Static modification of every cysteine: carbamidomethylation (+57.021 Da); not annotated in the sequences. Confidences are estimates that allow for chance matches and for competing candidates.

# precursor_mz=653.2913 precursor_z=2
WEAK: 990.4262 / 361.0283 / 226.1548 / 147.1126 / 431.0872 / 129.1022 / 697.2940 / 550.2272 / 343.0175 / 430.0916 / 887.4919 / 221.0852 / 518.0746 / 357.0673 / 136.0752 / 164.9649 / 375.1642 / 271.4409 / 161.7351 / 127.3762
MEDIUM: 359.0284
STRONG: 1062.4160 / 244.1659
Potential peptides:
* YRN(deam)DFYSDPK (prob. 80%)
Fragment annotation: 129.10 (y1-H2O+); 136.08 (imm(Y)); 147.11 (y1+); 226.15 (y2-H2O+); 244.17 (y2+); 550.23 (b4+); 697.29 (b5+); 1062.42 (b8+)

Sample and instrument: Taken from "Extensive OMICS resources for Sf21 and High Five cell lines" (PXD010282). Species in the dataset: Spodoptera frugiperda and Trichoplusia ni. Digested with trypsin. Note that fragments of known charge are reported as if singly charged.